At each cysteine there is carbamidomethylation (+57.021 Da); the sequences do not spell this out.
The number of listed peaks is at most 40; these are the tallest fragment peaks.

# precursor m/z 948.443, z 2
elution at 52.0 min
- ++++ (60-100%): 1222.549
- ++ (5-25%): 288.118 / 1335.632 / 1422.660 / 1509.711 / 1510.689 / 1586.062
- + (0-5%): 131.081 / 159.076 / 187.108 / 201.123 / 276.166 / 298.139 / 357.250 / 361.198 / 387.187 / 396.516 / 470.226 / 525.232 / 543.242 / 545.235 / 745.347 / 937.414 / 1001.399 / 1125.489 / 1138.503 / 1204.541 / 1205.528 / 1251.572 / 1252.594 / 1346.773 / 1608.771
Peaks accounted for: 361.198 -> y2, 937.414 -> y7, 1125.489 -> y9, 1222.549 -> y10, 1335.632 -> y11, 1422.660 -> y12, 1509.711 -> y13, 1608.771 -> y14, 159.076 -> b2, 288.118 -> b3, 387.187 -> b4, 1204.541 -> y10-18, 1205.528 -> y10-17, 543.242 -> b6-18, 131.081 -> a2, 187.108 -> internal-VS, 201.123 -> internal-SL
Suggested sequence: SAEVSSLPSTSVCTEWR
Estimated confidence: 99%
Modifications: only the fixed ones | Explained intensity: 80% | Bonds covered: 9 of 16 | Protein: Exportin-2 (A0A3Q0KLC3) | Location: 882-898 | Protein's organism: Schistosoma mansoni | Neutral mass: 1894.871 Da

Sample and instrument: The sample analysed here came from Schistosoma mansoni. Dissected worm fragments were sonicated, denatured with RapiGest, reduced, alkylated and trypsin-digested; 700 ng of peptides per run were separated over a 90 min gradient on a Q Exactive HF in positive mode with Top16 DDA. Recorded for this sample: material: esophageal fragment of adult worm; time: adult, 45 days after mouse infection. Protein cleavage by trypsin. Measurements were performed with Q Exactive HF as the instrument.